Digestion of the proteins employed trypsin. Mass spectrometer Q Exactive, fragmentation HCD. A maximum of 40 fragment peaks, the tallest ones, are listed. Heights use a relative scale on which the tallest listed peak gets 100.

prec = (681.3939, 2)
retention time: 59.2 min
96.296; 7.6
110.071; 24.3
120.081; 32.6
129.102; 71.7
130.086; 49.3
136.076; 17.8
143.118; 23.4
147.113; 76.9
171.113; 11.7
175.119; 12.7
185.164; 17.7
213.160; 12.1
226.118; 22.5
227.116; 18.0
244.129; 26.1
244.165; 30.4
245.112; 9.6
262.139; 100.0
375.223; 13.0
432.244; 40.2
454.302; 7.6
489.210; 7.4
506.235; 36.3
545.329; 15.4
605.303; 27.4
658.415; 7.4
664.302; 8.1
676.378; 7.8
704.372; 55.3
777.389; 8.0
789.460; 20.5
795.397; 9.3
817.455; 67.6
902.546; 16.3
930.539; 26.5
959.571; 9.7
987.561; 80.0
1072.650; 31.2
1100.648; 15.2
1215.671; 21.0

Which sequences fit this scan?
SRFDVVLLGIDK (confidence 0.99)

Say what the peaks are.
120.081 -> imm F | 129.102 -> y1-H2O | 130.086 -> y1-NH3 | 143.118 -> internal LG-CO | 147.113 -> y1 | 171.113 -> internal LG | 185.164 -> internal VL-CO | 213.160 -> internal VL | 227.116 -> b2-NH3 | 244.129 -> y2-H2O | 245.112 -> y2-NH3 | 262.139 -> y2 | 375.223 -> y3 | 432.244 -> y4 | 489.210 -> b4-NH3 | 506.235 -> b4 | 545.329 -> y5 | 605.303 -> b5 | 658.415 -> y6 | 676.378 -> a6 | 704.372 -> b6 | 789.460 -> a7 | 817.455 -> b7 | 902.546 -> a8 | 930.539 -> b8 | 959.571 -> a9 | 987.561 -> b9 | 1072.650 -> a10 | 1100.648 -> b10 | 1215.671 -> b11